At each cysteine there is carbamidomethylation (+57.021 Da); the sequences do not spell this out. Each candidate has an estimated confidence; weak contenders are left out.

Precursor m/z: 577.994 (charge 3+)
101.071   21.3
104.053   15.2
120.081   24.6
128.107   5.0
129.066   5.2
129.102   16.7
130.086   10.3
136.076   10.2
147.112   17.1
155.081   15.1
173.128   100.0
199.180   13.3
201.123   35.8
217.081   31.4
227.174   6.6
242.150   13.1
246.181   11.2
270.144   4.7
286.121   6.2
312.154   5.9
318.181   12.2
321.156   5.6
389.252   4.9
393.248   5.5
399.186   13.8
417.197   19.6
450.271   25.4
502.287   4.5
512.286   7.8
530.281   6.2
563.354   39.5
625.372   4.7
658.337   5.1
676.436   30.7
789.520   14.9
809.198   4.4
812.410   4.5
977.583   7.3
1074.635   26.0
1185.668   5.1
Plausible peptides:
1) SLSEIQPGMLLIGFVK: 0.99
Mods: none
Monoisotopic mass: 1730.9641 Da
Matched intensity: 93%
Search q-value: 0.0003
Protein: Protein RRP5 homolog (Pdcd11, Q6NS46)
Position in protein: 722-737
Precursor neutral mass: 1730.960 Da
Residues the ladder does not order: S1-L2, S3-E4
Peaks accounted for: 173.128 -> a2 | 563.354 -> y5 | 201.123 -> b2 | 217.081 -> internal SE | 676.436 -> y6 | 1074.635 -> y10 | 450.271 -> y4 | 120.081 -> imm F | 101.071 -> imm Q | 417.197 -> b4 | 147.112 -> y1 | 129.102 -> y1-H2O | 104.053 -> imm M | 155.081 -> internal PG | 789.520 -> y7 | 399.186 -> b4-H2O | 199.180 -> internal LL-CO | 242.150 -> internal IQ | 318.181 -> internal IGF | 246.181 -> y2 | 130.086 -> y1-NH3 | 512.286 -> internal PGMLL | 977.583 -> y9 | 227.174 -> internal LL | 530.281 -> b5 | 286.121 -> internal PGM | 393.248 -> y3 | 658.337 -> b6 | 1185.668 -> y11-NH3 | 270.144 -> b3-H2O | 625.372 -> internal PGMLLI | 812.410 -> b8 | 502.287 -> a5

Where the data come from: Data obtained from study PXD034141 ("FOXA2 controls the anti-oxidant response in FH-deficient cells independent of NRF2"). Species sampled: Mus musculus. The sample: strain: Fh1-/- clone 1 cell line; material: cells; genotype: Fh1 knockout; time: 48 hours culture; extract: RIME immunoprecipitation, on-bead tryptic digest. Digestion protease: trypsin. For these measurements the instrument was Q Exactive HF and fragmentation was done by HCD.